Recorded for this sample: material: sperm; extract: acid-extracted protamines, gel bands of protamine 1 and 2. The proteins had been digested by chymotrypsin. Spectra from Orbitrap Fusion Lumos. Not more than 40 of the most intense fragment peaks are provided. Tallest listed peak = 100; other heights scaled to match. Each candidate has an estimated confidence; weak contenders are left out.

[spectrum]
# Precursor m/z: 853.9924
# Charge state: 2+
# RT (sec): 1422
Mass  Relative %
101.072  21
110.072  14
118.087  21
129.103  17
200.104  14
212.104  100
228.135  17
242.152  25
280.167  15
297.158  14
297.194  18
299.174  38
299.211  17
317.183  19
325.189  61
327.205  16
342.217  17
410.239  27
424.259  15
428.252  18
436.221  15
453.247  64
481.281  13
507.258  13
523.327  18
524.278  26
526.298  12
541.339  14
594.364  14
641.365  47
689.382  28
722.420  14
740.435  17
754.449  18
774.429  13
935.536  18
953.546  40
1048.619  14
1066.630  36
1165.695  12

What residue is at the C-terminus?
The residue is valine (V).

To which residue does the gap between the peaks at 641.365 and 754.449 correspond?
Measured gap 113.084 versus residue mass 113.084: a match to leucine or isoleucine (L/I).

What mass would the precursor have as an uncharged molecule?
Computed: 1705.970 Da. Method: (m/z − 1.00728) × 2.

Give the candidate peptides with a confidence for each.
LGGVTIAQGGVLPNIQAV, 0.99

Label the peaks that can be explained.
{"101.072": "immonium Q", "118.087": "y1", "228.135": "b3", "299.174": "y3-H2O", "299.211": "a4", "317.183": "y3", "325.189": "int. LPN", "327.205": "b4", "410.239": "b5-H2O", "424.259": "int. VLPN", "428.252": "b5", "453.247": "int. PNIQ", "523.327": "b6-H2O", "524.278": "int. PNIQA", "541.339": "b6", "594.364": "b7-H2O", "641.365": "y6", "722.420": "b8-H2O", "740.435": "b8", "754.449": "y7", "935.536": "b11-H2O", "953.546": "b11", "1048.619": "b12-H2O", "1066.630": "b12"}

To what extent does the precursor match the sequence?
The computed m/z is 853.9936; the error is therefore -1.4 ppm.

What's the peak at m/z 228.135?
m/z 228.135 is assigned as b3, that is, the first 3 residues (LGG), charge 1+.

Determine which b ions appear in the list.
b3, b4, b5, b6, b8, b11 and b12.

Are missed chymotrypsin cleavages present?
1; cleavage was missed after L1.